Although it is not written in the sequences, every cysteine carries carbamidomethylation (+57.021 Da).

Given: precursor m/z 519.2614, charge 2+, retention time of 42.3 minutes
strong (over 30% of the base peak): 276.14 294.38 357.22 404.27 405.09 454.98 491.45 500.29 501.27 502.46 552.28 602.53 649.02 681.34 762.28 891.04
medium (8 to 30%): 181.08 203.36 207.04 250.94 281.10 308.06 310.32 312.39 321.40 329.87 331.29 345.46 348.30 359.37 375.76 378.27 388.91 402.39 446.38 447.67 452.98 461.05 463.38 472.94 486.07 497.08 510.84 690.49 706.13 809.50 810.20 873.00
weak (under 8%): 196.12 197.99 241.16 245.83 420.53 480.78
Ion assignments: 276.14 = y2, 357.22 = b3, 405.09 = y6^2, 454.98 = y7^2, 486.07 = b4, 552.28 = y4, 681.34 = y5, 762.28 = b6, 809.50 = y6
Ranking:
1. (+42.01)-SVQEYLEK (0.99)
Modified residues: acetylation on the N-terminus | Monoisotopic mass: 1036.5077 Da | Share of listed intensity explained: 28% | Bond coverage: 5 of 7 | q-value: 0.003 | Measured neutral mass: 1036.508 Da

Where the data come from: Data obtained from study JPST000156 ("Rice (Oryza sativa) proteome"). The sample under study is from Oryza sativa. Recorded for this sample: material: undifferentiated cultured cells; extract: tryptic digest; fraction: SCX flow-through. Digested with trypsin. Peptides were fragmented with CID and the spectra were recorded on LTQ Orbitrap. Low-resolution MS/MS; allow 0.5 m/z on fragment masses.